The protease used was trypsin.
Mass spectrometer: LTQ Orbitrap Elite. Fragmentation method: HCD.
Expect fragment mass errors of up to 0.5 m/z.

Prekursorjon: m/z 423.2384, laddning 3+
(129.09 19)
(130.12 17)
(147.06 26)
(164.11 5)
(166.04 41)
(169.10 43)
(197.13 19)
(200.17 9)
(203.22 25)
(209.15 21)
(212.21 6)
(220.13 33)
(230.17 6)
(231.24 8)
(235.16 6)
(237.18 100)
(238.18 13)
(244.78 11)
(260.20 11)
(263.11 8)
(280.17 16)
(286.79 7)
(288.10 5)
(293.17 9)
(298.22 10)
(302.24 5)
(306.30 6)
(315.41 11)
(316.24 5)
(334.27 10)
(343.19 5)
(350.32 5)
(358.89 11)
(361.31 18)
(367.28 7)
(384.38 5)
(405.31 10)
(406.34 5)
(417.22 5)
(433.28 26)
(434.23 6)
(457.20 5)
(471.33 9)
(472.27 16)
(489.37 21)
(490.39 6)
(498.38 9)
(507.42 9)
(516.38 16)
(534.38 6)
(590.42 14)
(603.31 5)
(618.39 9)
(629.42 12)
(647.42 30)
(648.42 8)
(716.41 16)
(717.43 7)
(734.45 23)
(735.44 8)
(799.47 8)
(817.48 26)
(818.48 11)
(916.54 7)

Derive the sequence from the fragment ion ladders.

The neutral mass is 1266.693 Da for the 3+ precursor at m/z 423.2384.

y series (read from the C-terminus; start 19.018, water plus a proton):
y1 147.06: +128.04 = K/Q
y2 260.20: +113.14 = L/I
y3 361.31: +101.11 = T
y4 489.37: +128.06 = K/Q
y5 590.42: +101.05 = T
y6 647.42: +57.00 = G
y7 734.45: +87.03 = S
Remainder from the last y ion to MH+: 533.25 = residues left unassigned

b series (read from the N-terminus; start 1.007, a proton):
b2 237.18: +236.17 = a gap, perhaps H + V
b3 334.27: +97.09 = P
b4 433.28: +99.01 = V
b5 534.38: +101.10 = T

Reading, N- to C-terminus: {236.17}PVTSGT(K/Q)TL(K/Q) (unresolved stretches are given as masses). Each L may be isoleucine.

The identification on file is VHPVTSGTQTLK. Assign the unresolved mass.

VH weighs 236.127, for the gap of 236.17.
The whole peptide comes to 1266.693 Da, against 1266.693 measured.

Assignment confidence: high, 99%
Peak annotations: 147.06 y1; 209.15 a2; 237.18 b2; 260.20 y2; 302.24 b6-H2O(2+); 306.30 a3; 315.41 y6-H2O(2+); 334.27 b3; 343.19 y3-H2O; 358.89 y7-H2O(2+); 361.31 y3; 405.31 a4; 433.28 b4; 434.23 b4 isotope; 471.33 y4-H2O; 489.37 y4; 490.39 y4 isotope; 507.42 y10-H2O(2+); 516.38 y10(2+) or b5-H2O; 534.38 b5; 590.42 y5; 629.42 y6-H2O; 647.42 y6; 648.42 y6 isotope; 716.41 y7-H2O; 734.45 y7; 735.44 y7 isotope; 817.48 y8-H2O; 818.48 y8-H2O isotope; 916.54 y9-H2O